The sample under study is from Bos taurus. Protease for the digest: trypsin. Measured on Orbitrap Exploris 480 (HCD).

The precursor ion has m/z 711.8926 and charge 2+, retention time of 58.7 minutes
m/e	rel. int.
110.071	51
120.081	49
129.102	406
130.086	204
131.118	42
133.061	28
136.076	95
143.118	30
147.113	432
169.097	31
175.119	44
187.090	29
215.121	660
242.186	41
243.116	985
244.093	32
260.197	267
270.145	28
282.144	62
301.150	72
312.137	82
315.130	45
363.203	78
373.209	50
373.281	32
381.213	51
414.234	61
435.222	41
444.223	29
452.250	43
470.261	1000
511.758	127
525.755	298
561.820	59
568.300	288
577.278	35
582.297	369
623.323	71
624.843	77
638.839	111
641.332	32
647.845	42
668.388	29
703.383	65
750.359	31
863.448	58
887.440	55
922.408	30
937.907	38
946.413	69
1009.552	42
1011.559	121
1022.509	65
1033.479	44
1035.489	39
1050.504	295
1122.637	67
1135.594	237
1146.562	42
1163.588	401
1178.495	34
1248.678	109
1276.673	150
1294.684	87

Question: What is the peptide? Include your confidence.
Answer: KGDIGREMYIIK
Match confidence: 0.99
Other possibilities: nothing close

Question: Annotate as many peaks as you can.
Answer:
| m/z | ion |
|---|---|
| 147.113 | y1 |
| 260.197 | y2 |
| 373.281 | y3 |
| 1009.552 | y8 |
| 1122.637 | y9 |
| 561.820 | y9 2+ |
| 1294.684 | y11 |
| 647.845 | y11 2+ |
| 301.150 | b3 |
| 414.234 | b4 |
| 887.440 | b8 |
| 444.223 | b8 2+ |
| 1050.504 | b9 |
| 525.755 | b9 2+ |
| 1163.588 | b10 |
| 582.297 | b10 2+ |
| 1276.673 | b11 |
| 638.839 | b11 2+ |
| 129.102 | y1-H2O |
| 130.086 | y1-NH3 |
| 242.186 | y2-H2O |
| 169.097 | b2-NH3 |
| 435.222 | b8-H2O 2+ |
| 1033.479 | b9-NH3 |
| 1146.562 | b10-NH3 |
| 1022.509 | a9 |
| 1135.594 | a10 |
| 1248.678 | a11 |
| 703.383 | parent-NH3 2+ |
| 136.076 | imm. Y |

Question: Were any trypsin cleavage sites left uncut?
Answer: It contains 2, located after K1 and R6.

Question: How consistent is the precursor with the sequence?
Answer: Calculated m/z: 711.8923; error: +0.4 ppm.